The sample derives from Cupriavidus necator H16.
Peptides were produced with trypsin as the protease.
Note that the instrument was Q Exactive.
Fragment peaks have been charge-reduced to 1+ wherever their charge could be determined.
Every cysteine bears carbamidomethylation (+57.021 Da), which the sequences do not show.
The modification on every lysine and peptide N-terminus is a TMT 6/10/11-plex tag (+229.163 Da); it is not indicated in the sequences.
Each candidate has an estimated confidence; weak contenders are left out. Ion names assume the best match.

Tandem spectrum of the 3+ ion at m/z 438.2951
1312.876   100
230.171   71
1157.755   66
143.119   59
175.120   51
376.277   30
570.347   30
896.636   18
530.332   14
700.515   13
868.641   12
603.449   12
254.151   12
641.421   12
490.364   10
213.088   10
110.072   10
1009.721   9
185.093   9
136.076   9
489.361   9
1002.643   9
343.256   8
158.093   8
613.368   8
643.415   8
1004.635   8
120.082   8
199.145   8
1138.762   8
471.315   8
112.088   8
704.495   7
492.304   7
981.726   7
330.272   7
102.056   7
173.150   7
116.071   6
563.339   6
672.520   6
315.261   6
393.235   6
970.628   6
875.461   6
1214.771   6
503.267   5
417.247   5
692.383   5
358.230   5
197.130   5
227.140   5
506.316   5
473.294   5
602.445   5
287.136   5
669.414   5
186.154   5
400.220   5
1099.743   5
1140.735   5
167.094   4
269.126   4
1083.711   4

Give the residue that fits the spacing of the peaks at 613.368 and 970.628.
Observed difference: 357.260. Matching residue: lysine (K) with a TMT 6/10/11-plex tag. Residue mass: 357.258.

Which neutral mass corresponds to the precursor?
1311.863 Da; that is (m/z − 1.00728) times 3.

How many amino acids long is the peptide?
7 amino acid residues.

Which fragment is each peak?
[(175.120, "y1 +R"), (417.247, "y3 +LE"), (613.368, "y5 +PV"), (970.628, "y6 +K"), (343.256, "b1 +L"), (700.515, "b2 +K"), (896.636, "b4 +PV"), (1009.721, "b5 +L"), (1138.762, "b6 +E"), (158.093, "y1-NH3"), (287.136, "y2-NH3"), (400.220, "y3-NH3"), (315.261, "a1"), (672.520, "a2"), (868.641, "a4"), (981.726, "a5"), (1312.876, "parent"), (102.056, "imm. E"), (112.088, "imm. R-NH3"), (230.171, "cleaved tag")]

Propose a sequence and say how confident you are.
LKPVLER
Conf.: firm
Also possible: -

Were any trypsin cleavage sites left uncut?
None were missed.

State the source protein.
serine-type D-Ala-D-Ala carboxypeptidase (dac, Q0KEW8), residues 336 to 342.